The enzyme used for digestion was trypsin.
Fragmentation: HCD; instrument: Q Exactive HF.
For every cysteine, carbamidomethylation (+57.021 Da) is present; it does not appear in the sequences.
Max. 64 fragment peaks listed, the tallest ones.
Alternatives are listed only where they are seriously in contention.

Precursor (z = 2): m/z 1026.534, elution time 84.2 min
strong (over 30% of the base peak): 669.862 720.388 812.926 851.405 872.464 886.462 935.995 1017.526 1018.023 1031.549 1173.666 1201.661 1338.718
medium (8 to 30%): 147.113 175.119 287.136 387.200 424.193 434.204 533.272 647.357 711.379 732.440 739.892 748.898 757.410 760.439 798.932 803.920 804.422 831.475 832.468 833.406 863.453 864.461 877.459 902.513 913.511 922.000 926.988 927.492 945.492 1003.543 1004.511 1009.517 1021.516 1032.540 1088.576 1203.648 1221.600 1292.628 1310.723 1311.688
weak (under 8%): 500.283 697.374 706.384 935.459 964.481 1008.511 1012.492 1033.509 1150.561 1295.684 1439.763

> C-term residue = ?
It is tyrosine (Y).

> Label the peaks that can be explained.
y7 851.405 | y8 964.481 | y9 1021.516 | y10 1150.561 | y11 1221.600 | y12 1292.628 | b3 387.200 | b4 500.283 | b5 647.357 | b6 760.439 | b7 831.475 | b8 902.513 | b9 1031.549 | b10 1088.576 | b11 1201.661 | b12 1338.718 | b12 2+ 669.862 | b13 1439.763 | b13 2+ 720.388 | b14 2+ 748.898 | b15 2+ 812.926 | b16 2+ 886.462 | b17 2+ 935.995 | b13-H2O 2+ 711.379 | b14-H2O 2+ 739.892 | b15-H2O 2+ 803.920 | b15-NH3 2+ 804.422 | b16-H2O 2+ 877.459 | b17-H2O 2+ 926.988 | b17-NH3 2+ 927.492 | a6 732.440 | a11 1173.666 | a12 1310.723 | p-H2O 2+ 1017.526 | p-NH3 2+ 1018.023 | internal TGQ 287.136 | internal HTGQ 424.193 | internal TGQF 434.204

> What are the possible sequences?
RTELFIAAEGIHTGQFVY (0.99)

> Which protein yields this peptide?
Large ribosomal subunit protein uL2 (RPL8, P62917), residues 72 to 89.

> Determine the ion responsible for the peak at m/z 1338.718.
At m/z 1338.718: b12, corresponding to the first 12 residues (RTELFIAAEGIH), charge 1+.